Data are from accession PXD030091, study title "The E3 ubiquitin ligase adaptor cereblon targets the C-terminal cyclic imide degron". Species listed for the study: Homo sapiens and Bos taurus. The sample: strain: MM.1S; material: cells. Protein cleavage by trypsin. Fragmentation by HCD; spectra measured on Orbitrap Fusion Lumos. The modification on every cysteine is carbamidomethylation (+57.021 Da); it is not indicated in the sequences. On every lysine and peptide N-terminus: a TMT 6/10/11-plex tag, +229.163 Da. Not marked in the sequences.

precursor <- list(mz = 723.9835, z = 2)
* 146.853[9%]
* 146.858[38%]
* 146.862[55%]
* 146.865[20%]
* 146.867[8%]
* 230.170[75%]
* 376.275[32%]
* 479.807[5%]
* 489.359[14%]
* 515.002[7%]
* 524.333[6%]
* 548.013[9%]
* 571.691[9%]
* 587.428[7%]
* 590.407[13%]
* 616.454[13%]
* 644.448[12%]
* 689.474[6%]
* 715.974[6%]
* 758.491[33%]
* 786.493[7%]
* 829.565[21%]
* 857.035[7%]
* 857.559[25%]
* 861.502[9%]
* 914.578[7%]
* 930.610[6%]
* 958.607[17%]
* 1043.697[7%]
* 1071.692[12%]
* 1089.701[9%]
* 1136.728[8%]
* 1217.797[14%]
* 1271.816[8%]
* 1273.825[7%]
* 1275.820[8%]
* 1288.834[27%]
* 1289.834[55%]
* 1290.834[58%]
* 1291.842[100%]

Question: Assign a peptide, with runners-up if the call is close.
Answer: GKNVTLK, near certain

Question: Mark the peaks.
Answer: {"whole tag": 230.170, "y1": 376.275, "b5++": 479.807, "y2": 489.359, "y3": 590.407, "a2": 616.454, "b2": 644.448, "y4": 689.474, "b3": 758.491, "y5-NH3": 786.493, "a4": 829.565, "b4": 857.559, "a5": 930.610, "b5": 958.607, "a6": 1043.697, "b6": 1071.692}

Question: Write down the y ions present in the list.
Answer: y1, y2, y3 and y4.

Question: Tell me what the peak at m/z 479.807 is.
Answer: The signal at m/z 479.807 is annotated b5++: the first 5 residues (GKNVT), charge 2+.